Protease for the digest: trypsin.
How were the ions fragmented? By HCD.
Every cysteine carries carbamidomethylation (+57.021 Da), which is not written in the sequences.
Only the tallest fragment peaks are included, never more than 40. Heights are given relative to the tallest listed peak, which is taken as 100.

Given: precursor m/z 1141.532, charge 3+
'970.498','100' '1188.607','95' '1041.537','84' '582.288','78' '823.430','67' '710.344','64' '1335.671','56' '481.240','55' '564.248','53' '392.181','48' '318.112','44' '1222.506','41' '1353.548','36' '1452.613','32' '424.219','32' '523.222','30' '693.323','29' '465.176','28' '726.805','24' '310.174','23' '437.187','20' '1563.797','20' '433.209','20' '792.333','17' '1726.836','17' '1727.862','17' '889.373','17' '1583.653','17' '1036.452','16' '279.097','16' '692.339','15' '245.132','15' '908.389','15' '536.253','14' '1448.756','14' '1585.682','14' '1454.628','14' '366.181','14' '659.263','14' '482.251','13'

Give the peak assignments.
245.132 = int. ML, 279.097 = int. YD, 310.174 = y2+, 318.112 = b3+, 366.181 = int. FFA, 392.181 = int. LYD, 424.219 = y3+, 437.187 = a4+, 465.176 = b4+, 481.240 = y4+, 523.222 = int. MLYD, 536.253 = a5+, 564.248 = b5+, 582.288 = y5+, 692.339 = y6-H2O+, 693.323 = y6-NH3+, 710.344 = y6+, 823.430 = y7+, 908.389 = b8+, 970.498 = y8+, 1041.537 = y9+, 1188.607 = y10+, 1222.506 = b11+, 1335.671 = y11+, 1353.548 = b12+, 1448.756 = y12+, 1452.613 = b13+, 1583.653 = b14+, 1726.836 = y14+

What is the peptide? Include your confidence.
AMDFVSQEQGEMVMLYDLFFAFLQTGNYK
Estimated probability: 99%

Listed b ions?
b3, b4, b5, b8, b11, b12, b13 and b14.

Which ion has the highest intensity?
That's y8+ at m/z 970.498, in other words the last 8 residues (FLQTGNYK), charge 1+.

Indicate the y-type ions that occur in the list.
y2, y3, y4, y5, y6, y7, y8, y9, y10, y11, y12 and y14.